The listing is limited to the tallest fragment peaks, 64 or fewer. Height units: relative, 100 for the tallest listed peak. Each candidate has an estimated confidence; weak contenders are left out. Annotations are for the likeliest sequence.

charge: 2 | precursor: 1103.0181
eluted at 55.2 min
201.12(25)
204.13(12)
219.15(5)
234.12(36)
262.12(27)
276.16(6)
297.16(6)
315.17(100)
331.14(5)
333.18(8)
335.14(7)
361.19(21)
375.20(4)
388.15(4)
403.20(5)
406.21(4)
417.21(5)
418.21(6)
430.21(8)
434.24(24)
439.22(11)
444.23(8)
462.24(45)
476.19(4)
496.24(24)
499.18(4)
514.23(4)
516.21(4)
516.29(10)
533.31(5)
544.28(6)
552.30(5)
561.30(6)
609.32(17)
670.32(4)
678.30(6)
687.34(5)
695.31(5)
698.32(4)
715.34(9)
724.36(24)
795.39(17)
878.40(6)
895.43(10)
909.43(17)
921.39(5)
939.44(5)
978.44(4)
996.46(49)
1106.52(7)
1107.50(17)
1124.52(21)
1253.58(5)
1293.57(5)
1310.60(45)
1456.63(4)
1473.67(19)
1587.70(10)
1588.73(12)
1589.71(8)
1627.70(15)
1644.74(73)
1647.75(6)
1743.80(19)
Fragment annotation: y1 at 204.13, y2 at 333.18, y3 at 496.24, y4 at 609.32, y5 at 724.36, y6 at 795.39, y7 at 909.43, y8 at 996.46, y9 at 1124.52, y10 at 1310.60, y11 at 1473.67, y12 at 1587.70, y13 at 1644.74, y14 at 1743.80, b2 at 201.12, b3 at 315.17, b4 at 462.24, b5 at 561.30, b8 at 895.43, y9-H2O at 1106.52, y9-NH3 at 1107.50, y10-NH3 at 1293.57, y13-NH3 at 1627.70, b3-H2O at 297.16, b4-H2O at 444.23, b5-NH3 at 544.28, b7-NH3 at 715.34, b8-NH3 at 878.40, a4 at 434.24, a5 at 533.31, NF-CO internal at 234.12, NF internal at 262.12, GNY internal at 335.14, NFV internal at 361.19, INF internal at 375.20, SNAD internal at 388.15, NFVG internal at 418.21
Top hit: SINFVGNYWQSNADLYEK[+57.0215]
Estimated confidence: 0.70
Could also be: SINFVGNYWQSNADLYE[+57.0215]K, 0.05
The peaks do not settle the modification site.
Observed mass: 2204.022 Da

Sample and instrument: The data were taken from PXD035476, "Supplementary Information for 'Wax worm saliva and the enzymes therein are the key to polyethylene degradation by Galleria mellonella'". Species sampled: Galleria mellonella. Sample conditions: material: saliva; time: larva; medium: beeswax. The digest was prepared with trypsin. Instrument of acquisition: Q Exactive HF.